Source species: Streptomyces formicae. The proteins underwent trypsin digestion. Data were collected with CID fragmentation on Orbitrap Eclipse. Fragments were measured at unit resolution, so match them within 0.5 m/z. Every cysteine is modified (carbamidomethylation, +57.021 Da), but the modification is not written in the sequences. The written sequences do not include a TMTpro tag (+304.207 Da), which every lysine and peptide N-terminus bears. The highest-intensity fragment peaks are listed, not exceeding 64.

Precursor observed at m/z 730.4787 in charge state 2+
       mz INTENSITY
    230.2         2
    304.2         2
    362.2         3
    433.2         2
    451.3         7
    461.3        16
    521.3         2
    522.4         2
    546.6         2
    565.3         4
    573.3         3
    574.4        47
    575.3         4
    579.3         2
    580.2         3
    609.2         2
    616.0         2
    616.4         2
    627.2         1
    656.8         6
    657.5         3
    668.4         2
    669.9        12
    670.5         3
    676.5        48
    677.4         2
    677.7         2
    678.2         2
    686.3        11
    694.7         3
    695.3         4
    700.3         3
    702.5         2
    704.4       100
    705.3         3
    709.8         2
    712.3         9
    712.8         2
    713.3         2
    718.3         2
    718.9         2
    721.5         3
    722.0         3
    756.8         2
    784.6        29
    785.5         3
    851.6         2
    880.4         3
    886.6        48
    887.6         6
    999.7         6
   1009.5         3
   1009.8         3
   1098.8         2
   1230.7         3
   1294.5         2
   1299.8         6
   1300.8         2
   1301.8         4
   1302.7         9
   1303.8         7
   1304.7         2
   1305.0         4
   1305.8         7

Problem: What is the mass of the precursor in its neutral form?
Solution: It comes to 1458.943 Da, via (m/z − 1.00728) × 2.

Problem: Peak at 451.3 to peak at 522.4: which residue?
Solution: The spacing of 71.1 matches alanine (A), whose residue mass is 71.0.

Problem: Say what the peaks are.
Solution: y1 (451.3); y2 (522.4); y4 (676.5); y6 (886.6); y7 (999.7); b1 (362.2); b2 (461.3); b3 (574.4); b5 (784.6); precursor-H2O++ (721.5); b3 isotope (575.3); y4 isotope (677.4); b5 isotope (785.5); y6 isotope (887.6)

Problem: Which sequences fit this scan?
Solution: GVIPIPGAK - almost certain

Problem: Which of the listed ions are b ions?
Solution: b1, b2, b3 and b5.

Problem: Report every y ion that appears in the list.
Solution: y1, y2, y4, y6 and y7.